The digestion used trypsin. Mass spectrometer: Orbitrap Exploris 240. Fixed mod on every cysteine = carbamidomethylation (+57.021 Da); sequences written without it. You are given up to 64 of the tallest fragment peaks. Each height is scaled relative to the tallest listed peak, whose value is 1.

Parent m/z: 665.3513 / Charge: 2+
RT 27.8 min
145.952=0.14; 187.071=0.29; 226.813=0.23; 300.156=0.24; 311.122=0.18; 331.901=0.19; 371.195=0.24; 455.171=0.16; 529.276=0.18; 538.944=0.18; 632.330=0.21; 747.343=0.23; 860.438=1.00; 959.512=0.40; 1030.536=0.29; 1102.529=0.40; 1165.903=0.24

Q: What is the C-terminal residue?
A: Lysine, i.e. K.

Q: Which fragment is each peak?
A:
632.330	y(5)
747.343	y(6)
860.438	y(7)
959.512	y(8)
1030.536	y(9)
187.071	b(2)
300.156	b(3)
371.195	b(4)

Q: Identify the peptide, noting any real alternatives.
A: GEIAVLDIQDEK (prob. 0.99)

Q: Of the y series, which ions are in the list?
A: y5, y6, y7, y8 and y9.

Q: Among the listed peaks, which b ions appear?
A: b2, b3 and b4.